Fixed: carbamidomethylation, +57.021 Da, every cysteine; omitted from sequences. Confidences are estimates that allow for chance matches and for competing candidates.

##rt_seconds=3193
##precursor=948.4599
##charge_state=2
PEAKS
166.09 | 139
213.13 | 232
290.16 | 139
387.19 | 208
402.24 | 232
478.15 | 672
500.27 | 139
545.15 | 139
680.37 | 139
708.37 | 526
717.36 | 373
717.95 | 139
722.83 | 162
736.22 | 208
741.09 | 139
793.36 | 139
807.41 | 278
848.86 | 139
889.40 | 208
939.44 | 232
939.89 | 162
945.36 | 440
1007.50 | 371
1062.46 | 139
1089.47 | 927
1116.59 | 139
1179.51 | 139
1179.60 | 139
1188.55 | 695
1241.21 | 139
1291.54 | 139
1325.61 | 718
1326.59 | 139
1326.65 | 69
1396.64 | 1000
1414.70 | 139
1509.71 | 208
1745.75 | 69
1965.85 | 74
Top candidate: TGEVIAHVAEGDAEDINR (fairly confident)
Elemental formula: C78H126N24O31
Theoretical neutral mass: 1894.9021 Da
Mass error: +1.7 ppm
Bonds covered: 8 of 17
Measured neutral mass: 1894.905 Da
Stretches of unproven order: T1-V4, A9-E10, G11-D12, A13-D15, I16-R18
Fragment ions: b4 (387.19) | y3 (402.24) | b5 (500.27) | a7 (680.37) | b7 (708.37) | y6 (717.36) | y8 (889.40) | parent-H2O++ (939.44) | b10 (1007.50) | y10 (1089.47) | y11 (1188.55) | y12 (1325.61) | y13 (1396.64) | y14 (1509.71)

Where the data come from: The sample under study is from Arabidopsis thaliana. Enzyme used for proteolysis: trypsin. Instrument = TripleTOF 5600.